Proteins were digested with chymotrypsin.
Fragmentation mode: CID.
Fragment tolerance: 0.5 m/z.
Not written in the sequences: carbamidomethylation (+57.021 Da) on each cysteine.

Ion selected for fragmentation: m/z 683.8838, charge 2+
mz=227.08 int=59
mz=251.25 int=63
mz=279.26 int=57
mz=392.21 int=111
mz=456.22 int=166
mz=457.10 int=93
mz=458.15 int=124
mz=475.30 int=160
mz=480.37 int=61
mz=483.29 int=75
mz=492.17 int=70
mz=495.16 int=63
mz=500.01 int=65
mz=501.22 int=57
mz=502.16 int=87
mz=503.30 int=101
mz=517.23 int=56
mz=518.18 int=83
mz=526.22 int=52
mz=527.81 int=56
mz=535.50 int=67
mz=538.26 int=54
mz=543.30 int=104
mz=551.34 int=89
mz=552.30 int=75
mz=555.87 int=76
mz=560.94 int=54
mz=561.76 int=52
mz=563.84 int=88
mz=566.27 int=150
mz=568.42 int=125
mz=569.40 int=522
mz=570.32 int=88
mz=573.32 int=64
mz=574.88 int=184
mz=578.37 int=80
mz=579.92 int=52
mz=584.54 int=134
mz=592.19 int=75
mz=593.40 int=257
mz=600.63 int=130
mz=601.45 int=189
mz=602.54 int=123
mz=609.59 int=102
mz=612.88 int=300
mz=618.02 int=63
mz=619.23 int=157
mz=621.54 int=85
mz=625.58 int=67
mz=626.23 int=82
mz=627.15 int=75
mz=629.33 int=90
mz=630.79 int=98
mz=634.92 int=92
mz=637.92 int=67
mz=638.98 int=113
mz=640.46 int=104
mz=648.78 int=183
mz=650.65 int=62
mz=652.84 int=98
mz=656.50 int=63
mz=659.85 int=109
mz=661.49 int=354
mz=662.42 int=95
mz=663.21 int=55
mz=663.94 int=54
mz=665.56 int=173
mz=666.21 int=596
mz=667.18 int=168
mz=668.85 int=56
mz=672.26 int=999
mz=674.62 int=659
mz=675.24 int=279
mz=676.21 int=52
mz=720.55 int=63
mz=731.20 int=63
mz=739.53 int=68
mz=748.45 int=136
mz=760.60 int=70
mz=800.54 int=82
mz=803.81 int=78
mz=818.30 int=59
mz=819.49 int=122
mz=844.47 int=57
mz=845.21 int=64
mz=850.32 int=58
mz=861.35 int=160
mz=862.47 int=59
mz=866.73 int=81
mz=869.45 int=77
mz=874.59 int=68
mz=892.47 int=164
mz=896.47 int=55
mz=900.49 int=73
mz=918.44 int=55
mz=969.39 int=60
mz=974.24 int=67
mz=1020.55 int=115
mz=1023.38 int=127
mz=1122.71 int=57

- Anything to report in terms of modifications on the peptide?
  Modifications to report: none.

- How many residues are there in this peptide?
  12 residues long.

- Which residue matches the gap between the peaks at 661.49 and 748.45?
  Observed 86.96, residue mass 87.03, matched to serine (S).

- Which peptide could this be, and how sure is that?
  {"DYVKISADKKSL": "very strong, 99%"}

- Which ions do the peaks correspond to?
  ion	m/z
y4	475.30
y6	661.49
y7	748.45
y8	861.35
b2	279.26
b5	619.23
b8	892.47
b9	1020.55
y5-NH3	573.32
y8-NH3	844.47
b5-H2O	601.45
a2	251.25
precursor-H2O 2+	674.62
y6 isotope	662.42
y8 isotope	862.47